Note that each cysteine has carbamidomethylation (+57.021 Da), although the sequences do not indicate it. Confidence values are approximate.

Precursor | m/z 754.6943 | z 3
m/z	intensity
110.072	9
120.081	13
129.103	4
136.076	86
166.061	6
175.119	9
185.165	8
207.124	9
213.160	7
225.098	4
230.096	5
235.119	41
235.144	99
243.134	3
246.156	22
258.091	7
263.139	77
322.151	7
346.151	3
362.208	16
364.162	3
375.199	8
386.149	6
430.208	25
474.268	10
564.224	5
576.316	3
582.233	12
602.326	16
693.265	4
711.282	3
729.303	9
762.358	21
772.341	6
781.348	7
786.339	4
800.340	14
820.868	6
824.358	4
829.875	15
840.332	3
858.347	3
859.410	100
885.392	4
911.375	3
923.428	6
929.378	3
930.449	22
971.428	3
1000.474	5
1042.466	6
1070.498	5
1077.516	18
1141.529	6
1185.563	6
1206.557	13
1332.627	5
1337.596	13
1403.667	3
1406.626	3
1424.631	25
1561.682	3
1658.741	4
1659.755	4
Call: VYVIEPHSMEFAPCQVEAR (confidence 0.99)
Modifications: only the fixed ones
Precursor error: +0.1 ppm
Share of listed intensity explained: 90%
From protein: Nuclear pore membrane glycoprotein 210 (NUP210, Q8TEM1)
Taxon: Homo sapiens
Observed mass: 2261.061 Da
Interpreted peaks: imm H at 110.072, imm F at 120.081, imm Y at 136.076, y1+ at 175.119, internal VI-CO at 185.165, internal PH-CO at 207.124, internal VI at 213.160, internal HS at 225.098, internal PC-CO at 230.096, internal PH at 235.119, a2+ at 235.144, internal IE at 243.134, y2+ at 246.156, internal PC at 258.091, b2+ at 263.139, internal PHS at 322.151, internal EPH-H2O at 346.151, b3+ at 362.208, internal EPH at 364.162, y3+ at 375.199, internal PCQ at 386.149, y7++ at 430.208, y4+ at 474.268, internal PHSME at 582.233, y5+ at 602.326, internal PHSMEF at 729.303, y6+ at 762.358, y13-H2O++ at 772.341, y13++ at 781.348, y14-H2O++ at 820.868, y14++ at 829.875, y7+ at 859.410, y15-H2O++ at 885.392, y8+ at 930.449, y17++ at 1000.474, y9+ at 1077.516, b10+ at 1185.563, y10+ at 1206.557, b11+ at 1332.627, y11+ at 1337.596, b12+ at 1403.667, y12-H2O+ at 1406.626, y12+ at 1424.631, y13+ at 1561.682, y14+ at 1658.741, y14+ 13C at 1659.755

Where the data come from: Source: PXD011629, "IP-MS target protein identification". Sample conditions: material: SDS-PAGE gel band of immunoprecipitate; treatment: immunoprecipitation with monoclonal antibody; extract: antibody pull-down, in-gel digest. Enzymatic digestion was performed using trypsin. Fragmentation was carried out by HCD.